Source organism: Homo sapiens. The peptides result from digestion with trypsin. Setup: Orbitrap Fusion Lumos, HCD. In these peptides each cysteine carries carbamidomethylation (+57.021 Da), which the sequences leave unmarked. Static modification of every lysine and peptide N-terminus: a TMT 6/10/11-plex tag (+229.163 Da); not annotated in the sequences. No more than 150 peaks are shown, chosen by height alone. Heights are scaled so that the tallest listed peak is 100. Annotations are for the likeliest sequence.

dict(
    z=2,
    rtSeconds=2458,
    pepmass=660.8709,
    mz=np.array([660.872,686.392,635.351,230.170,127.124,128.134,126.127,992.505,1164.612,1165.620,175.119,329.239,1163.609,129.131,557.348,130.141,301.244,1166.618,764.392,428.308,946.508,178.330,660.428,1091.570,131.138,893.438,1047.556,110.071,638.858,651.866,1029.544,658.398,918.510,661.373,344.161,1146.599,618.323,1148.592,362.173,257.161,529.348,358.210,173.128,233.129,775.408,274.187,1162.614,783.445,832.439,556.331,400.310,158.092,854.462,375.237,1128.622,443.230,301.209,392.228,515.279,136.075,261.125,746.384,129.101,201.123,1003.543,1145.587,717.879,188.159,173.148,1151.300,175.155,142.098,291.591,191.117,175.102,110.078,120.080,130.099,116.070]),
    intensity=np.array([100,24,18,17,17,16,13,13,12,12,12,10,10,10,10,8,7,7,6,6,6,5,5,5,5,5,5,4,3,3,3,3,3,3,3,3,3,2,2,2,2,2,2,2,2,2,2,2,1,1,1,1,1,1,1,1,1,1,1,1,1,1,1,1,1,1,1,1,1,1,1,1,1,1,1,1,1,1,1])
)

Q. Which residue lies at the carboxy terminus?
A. R, arginine.

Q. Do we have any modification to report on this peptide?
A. Negative.

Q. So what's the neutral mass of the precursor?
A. 1319.727 Da, i.e. (m/z − 1.00728) × 2.

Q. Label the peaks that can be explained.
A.
175.119: y1
274.187: y2
375.237: y3
635.351: y5
764.392: y6
893.438: y7
992.505: y8
329.239: b1
428.308: b2
557.348: b3
686.392: b4
783.445: b5
946.508: b6
1047.556: b7
158.092: y1-NH3
257.161: y2-NH3
358.210: y3-NH3
618.323: y5-NH3
746.384: y6-H2O
1029.544: b7-H2O
1128.622: b8-H2O
301.244: a1
400.310: a2
658.398: a4
918.510: a6
651.866: p-H2O++
660.872: p++
173.128: int(TV-CO)
201.123: int(TV)
233.129: int(PY-CO)
261.125: int(PY)
344.161: int(PYT-H2O)
362.173: int(PYT)
136.075: Y immonium
230.170: whole tag
126.127: reporter
127.124: reporter
128.134: reporter
129.131: reporter
130.141: reporter
131.138: reporter
661.373: p++ iso1

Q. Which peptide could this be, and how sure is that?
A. VVEEPYTVR [99%]

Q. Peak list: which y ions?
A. y1, y2, y3, y5, y6, y7 and y8.

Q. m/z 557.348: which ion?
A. The peak at m/z 557.348 belongs to b3, i.e. the first 3 residues (VVE), charge 1+.

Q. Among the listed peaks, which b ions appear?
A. b1, b2, b3, b4, b5, b6 and b7.

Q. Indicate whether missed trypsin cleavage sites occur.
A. No, none.